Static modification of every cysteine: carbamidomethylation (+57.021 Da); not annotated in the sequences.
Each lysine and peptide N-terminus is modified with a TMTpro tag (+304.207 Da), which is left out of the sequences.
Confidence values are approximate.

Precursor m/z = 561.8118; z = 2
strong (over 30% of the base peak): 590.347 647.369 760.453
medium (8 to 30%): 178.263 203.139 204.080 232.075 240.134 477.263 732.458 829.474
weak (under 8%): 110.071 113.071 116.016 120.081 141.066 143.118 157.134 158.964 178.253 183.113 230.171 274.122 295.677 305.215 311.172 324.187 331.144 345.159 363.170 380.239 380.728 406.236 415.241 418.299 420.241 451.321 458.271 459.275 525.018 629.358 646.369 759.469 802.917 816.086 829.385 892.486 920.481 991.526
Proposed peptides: {"DGLGLCAL": 0.99}
Modified residues: only the fixed ones | Chemical formula: C42[13C]7H84N10[15N]2O15S | Bonds covered: 7 of 7 | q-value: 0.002 | From protein: Alpha-actinin-2 (Actn2, Q9JI91) | Protein's organism: Mus musculus | Peptide ends: one end was not made by the enzyme
Annotated peaks: y2 at 203.139, int. CA-CO at 204.080, int. CA at 232.075, int. LC at 274.122, tag ion at 305.215, int. GLC at 331.144, y3-H2O at 345.159, y3 at 363.170, b1 at 420.241, b2 at 477.263, b3 at 590.347, b4-H2O at 629.358, b4 at 647.369, a5 at 732.458, b5 at 760.453, a6 at 892.486, b6 at 920.481, b7 at 991.526

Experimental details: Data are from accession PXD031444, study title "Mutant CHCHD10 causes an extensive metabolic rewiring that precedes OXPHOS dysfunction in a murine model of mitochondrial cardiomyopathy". The sample originates from Mus musculus. Sample details: material: heart. The proteins underwent trypsin digestion. Instrument and fragmentation method: Orbitrap Fusion Lumos, HCD.